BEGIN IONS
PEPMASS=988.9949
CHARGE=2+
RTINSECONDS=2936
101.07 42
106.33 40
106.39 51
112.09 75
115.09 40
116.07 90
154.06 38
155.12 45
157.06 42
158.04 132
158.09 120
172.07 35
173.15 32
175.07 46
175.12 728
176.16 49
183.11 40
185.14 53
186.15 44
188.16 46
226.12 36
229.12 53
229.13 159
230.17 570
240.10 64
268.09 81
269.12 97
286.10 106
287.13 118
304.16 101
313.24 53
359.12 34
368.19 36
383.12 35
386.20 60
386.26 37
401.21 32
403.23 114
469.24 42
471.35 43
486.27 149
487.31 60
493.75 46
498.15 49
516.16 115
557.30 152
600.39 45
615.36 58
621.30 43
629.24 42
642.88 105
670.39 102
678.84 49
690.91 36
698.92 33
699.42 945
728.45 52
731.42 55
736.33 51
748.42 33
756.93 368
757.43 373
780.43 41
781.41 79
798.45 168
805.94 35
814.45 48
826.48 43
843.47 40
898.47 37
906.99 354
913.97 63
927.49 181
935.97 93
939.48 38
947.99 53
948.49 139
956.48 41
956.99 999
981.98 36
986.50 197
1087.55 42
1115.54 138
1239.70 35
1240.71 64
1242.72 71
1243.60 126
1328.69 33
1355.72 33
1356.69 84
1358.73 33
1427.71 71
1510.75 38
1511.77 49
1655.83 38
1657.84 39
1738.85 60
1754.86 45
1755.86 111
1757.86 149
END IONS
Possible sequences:
1. [TMT6plex]-GQDDLK[Succinyl]EQLAM[Oxidation]VER: good, 90%
Molecular formula: C79[13C]4H138N21[15N]O31S
Calculated monoisotopic mass: 1975.9724 Da
Precursor mass error: +1.5 ppm
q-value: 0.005
Source protein: Myosin-4 (Myh4, Q5SX39)
Protein positions: 1667-1680
Measured neutral mass: 1975.975 Da
Residues the ladder does not order: G1-K6
Ion assignments: 101.07 Q immonium; 112.09 R-NH3 immonium; 158.09 y(1)-NH3+; 175.12 y(1)+; 230.17 intact tag; 287.13 y(2)-NH3+; 304.16 y(2)+; 386.20 y(3)-NH3+; 403.23 y(3)+; 486.27 y(4)-CH4SO+; 557.30 y(5)-CH4SO+; 621.30 y(5)+; 670.39 y(6)-CH4SO+; 678.84 b(9)++; 798.45 y(7)-CH4SO+; 927.49 y(8)-CH4SO+; 956.99 prec-CH4SO++; 986.50 b(6)+; 1087.55 a(7)+; 1115.54 b(7)+; 1243.60 b(8)+; 1328.69 a(9)+; 1356.69 b(9)+; 1427.71 b(10)+; 1510.75 b(11)-CH4SO+; 1511.77 b(11)-CH4SO+ isotope; 1655.83 b(12)-H2O+

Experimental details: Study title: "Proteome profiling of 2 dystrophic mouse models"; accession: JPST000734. The sample was prepared from Mus musculus. The sample: strain: C57BL/6 background; material: tibialis anterior muscle; health: mixed: healthy and Duchenne muscular dystrophy models; multiplexed genotypes: wild type, mdx, mdx52 (3 mice each); fraction: IEF fraction 08. For digestion, trypsin was used. Measured on Q Exactive (HCD).